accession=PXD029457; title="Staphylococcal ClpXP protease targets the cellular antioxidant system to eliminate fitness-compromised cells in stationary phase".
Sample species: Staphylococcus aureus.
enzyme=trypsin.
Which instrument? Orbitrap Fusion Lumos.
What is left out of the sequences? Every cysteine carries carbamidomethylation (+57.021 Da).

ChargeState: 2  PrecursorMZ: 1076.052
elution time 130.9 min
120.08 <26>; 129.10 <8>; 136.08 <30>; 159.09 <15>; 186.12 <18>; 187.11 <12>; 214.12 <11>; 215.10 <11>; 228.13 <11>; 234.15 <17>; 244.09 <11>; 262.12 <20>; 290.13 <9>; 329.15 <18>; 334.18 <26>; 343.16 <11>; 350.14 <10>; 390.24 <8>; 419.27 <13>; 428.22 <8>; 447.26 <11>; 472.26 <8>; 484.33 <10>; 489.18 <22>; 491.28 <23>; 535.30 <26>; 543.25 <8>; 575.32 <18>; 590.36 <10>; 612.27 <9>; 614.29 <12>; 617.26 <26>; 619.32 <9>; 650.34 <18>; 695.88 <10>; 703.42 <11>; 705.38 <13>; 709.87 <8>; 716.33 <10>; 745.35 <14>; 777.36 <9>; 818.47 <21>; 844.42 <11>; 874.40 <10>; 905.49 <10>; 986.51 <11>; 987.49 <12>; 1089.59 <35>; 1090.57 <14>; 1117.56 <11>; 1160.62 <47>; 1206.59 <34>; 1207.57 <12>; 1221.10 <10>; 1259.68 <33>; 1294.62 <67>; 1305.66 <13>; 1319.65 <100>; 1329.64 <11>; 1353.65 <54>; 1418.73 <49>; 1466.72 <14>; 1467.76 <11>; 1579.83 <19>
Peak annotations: 1319.65: b12, 1418.73: b13, 136.08: immonium Y, 120.08: immonium F, 334.18: b3, 262.12: y2, 575.32: b5, 159.09: immonium W, 419.27: a4, 447.26: b4, 844.42: y15-NH3^2, 703.42: b6, 709.87: b13^2, 472.26: int LLNM
Rank 1: LGYIQKPEGFADVLLNMWG (85%); other (15%)
Monoisotopic mass: 2150.0870 Da | Bonds covered: 7 of 18 | Protein: Uncharacterized hydrolase SAV2581 (SAV2581, Q99R57) | Position in protein: 258-276 | Taxon: Staphylococcus aureus | Observed mass: 2150.089 Da | Specificity: one end was not made by the enzyme | Order not fixed by the main ion series: L1-Y3, P7-D12, L14-M17, W18-G19